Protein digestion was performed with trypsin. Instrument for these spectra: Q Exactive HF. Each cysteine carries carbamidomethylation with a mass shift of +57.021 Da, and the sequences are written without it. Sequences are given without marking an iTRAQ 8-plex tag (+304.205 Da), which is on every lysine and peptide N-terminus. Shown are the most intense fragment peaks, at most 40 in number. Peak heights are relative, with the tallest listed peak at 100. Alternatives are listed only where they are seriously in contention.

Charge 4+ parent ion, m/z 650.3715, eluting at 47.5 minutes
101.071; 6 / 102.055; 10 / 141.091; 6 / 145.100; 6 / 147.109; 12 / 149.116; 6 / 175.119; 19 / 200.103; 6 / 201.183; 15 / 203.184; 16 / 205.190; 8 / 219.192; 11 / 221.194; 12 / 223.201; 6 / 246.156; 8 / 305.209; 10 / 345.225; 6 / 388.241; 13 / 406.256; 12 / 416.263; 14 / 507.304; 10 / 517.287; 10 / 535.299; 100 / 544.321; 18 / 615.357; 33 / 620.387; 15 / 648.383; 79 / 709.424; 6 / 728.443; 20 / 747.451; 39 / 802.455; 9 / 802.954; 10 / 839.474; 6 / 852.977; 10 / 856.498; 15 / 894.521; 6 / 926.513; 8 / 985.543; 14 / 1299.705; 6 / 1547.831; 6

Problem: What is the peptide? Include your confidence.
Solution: TEIVFTGEKEQLAQAVAR 0.99

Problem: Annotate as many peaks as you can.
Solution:
175.12  y1 +R
246.16  y2 +A
345.23  y3 +V
416.26  y4 +A
544.32  y5 +Q
615.36  y6 +A
728.44  y7 +L
856.50  y8 +Q
985.54  y9 +E
709.42  y10++ +K
802.46  y12++ +GE
852.98  y13++ +T
926.51  y14++ +F
406.26  b1 +T
535.30  b2 +E
648.38  b3 +I
747.45  b4 +V
894.52  b5 +F
839.47  y8-NH3
517.29  b2-H2O
507.30  a2
620.39  a3
200.10  int AQ
101.07  imm Q
102.06  imm E
802.95  y12++ M+1